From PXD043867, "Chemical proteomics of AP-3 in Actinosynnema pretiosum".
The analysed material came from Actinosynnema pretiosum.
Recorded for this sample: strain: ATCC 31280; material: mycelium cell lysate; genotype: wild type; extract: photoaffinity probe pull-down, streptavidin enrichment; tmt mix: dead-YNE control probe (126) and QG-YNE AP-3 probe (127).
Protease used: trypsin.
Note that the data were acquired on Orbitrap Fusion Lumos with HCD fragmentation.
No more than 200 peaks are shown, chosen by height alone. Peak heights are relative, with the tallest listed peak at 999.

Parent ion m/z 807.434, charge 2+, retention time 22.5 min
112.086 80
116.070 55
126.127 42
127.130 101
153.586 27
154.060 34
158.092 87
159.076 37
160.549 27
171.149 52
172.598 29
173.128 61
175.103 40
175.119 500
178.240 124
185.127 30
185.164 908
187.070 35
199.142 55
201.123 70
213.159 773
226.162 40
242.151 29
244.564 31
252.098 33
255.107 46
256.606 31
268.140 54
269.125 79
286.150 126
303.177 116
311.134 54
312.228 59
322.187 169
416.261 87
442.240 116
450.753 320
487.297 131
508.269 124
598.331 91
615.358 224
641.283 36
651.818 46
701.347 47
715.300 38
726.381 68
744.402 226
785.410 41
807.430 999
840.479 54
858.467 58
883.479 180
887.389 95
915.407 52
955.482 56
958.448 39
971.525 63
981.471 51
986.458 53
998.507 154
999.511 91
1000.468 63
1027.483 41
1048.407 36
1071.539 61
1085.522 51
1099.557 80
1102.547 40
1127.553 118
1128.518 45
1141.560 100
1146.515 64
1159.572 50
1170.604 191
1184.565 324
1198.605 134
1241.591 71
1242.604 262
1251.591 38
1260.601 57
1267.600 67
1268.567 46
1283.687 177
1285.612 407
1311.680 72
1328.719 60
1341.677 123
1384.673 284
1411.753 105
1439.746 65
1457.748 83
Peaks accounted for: {"175.119": "y(1)+ +R", "303.177": "y(2)+ +Q", "416.261": "y(3)+ +L", "487.297": "y(4)+ +A", "615.358": "y(5)+ +Q", "744.402": "y(6)+ +E", "450.753": "y(7)++ +R", "508.269": "y(8)++ +D", "651.818": "y(11)++ +TGE", "213.159": "b(2)+ +LV", "312.228": "b(3)+ +V", "1198.605": "b(11)+", "1311.680": "b(12)+ +L", "1439.746": "b(13)+ +Q", "158.092": "y(1)-NH3+", "286.150": "y(2)-NH3+", "598.331": "y(5)-NH3+", "726.381": "y(6)-H2O+", "883.479": "y(7)-NH3+", "442.240": "y(7)-NH3++", "998.507": "y(8)-NH3+", "1184.565": "y(10)-NH3+", "1285.612": "y(11)-NH3+", "1384.673": "y(12)-NH3+", "185.164": "a(2)+", "1170.604": "a(11)+", "1283.687": "a(12)+", "1411.753": "a(13)+", "807.430": "parent++", "159.076": "int. TG", "171.149": "int. VV-CO", "173.128": "int. VT-CO", "185.127": "int. AL", "187.070": "int. GE", "199.142": "int. VV", "201.123": "int. VT", "242.151": "int. LQ", "112.086": "imm(R-NH3)", "999.511": "y(8)-NH3+ isotope"}
Call: LVVTGEDREQALQR
Estimated confidence: 0.99
Runners-up: none close
Modified residues: none; Formula: C67H116N22O24; Calculated monoisotopic mass: 1612.8533 Da; Matched intensity: 70%; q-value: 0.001; Observed mass: 1612.853 Da